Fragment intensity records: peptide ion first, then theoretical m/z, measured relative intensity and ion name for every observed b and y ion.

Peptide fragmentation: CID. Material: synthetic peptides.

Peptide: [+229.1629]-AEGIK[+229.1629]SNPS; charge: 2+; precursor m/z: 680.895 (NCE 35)
301.207  40 (b1)
430.250  100 (b2)
479.310  90 (b5++)
487.271  30 (b3)
522.826  80 (b6++)
579.848  1000 (b7++)
600.355  50 (b4)
628.374  130 (b8++)
761.435  50 (y5)
874.520  10 (y6)
931.541  120 (y7)
957.613  20 (b5)
1044.645  10 (b6)
1060.584  50 (y8)
1158.688  40 (b7)

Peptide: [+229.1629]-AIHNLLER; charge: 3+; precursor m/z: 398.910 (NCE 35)
175.119  80 (y1)
276.179  490 (b3++)
301.207  40 (b1)
304.162  100 (y2)
322.690  20 (y5++)
333.200  1000 (b4++)
391.219  50 (y6++)
414.291  420 (b2)
417.246  440 (y3)
446.284  60 (b6++)
510.806  110 (b7++)
530.330  300 (y4)
551.350  170 (b3)
644.373  330 (y5)

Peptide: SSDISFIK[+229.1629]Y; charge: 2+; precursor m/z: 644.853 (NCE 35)
290.098  90 (b3)
403.182  100 (b4)
490.214  130 (b5)
500.307  30 (y6++)
539.339  690 (y2)
554.316  1000 (b8++)
557.821  40 (y7++)
601.337  70 (y8++)
637.283  80 (b6)
652.423  460 (y3)
750.367  280 (b7)
799.492  250 (y4)
886.524  440 (y5)
999.608  20 (y6)
1107.625  10 (b8)
1114.635  10 (y7)